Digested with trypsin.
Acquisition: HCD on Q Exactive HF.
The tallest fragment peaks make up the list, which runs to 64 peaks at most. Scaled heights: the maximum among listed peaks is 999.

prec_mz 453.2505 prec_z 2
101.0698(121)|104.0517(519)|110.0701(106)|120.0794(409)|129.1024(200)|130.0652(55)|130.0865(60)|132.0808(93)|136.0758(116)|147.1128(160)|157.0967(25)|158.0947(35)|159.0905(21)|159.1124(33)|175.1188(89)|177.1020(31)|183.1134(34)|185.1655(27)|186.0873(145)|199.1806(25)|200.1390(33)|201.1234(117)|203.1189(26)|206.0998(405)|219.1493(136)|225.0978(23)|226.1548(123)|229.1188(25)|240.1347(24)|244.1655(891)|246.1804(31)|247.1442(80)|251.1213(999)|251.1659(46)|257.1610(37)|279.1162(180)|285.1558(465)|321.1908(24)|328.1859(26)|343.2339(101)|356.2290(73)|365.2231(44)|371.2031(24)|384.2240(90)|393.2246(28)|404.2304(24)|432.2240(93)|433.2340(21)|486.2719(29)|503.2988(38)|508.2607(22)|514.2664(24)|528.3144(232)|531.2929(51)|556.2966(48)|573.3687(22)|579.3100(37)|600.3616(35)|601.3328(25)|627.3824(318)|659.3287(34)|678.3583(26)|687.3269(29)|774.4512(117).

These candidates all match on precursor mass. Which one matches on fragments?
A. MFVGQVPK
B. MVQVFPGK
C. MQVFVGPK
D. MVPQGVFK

Result: A, MFVGQVPK. Ion types: b and y; matched: 7 for A, 2 for B, 3 for C and 2 for D.

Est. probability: 0.99
Ion assignments:
* 147.1128 = y1
* 244.1655 = y2
* 343.2339 = y3
* 528.3144 = y5
* 627.3824 = y6
* 774.4512 = y7
* 279.1162 = b2
* 129.1024 = y1-H2O
* 130.0865 = y1-NH3
* 226.1548 = y2-H2O
* 251.1213 = a2
* 157.0967 = int(VG)
* 186.0873 = int(GQ)
* 219.1493 = int(FV-CO)
* 247.1442 = int(FV)
* 285.1558 = int(VGQ)
* 384.2240 = int(VGQV)
* 432.2240 = int(FVGQ)
* 101.0698 = imm. Q
* 104.0517 = imm. M
* 120.0794 = imm. F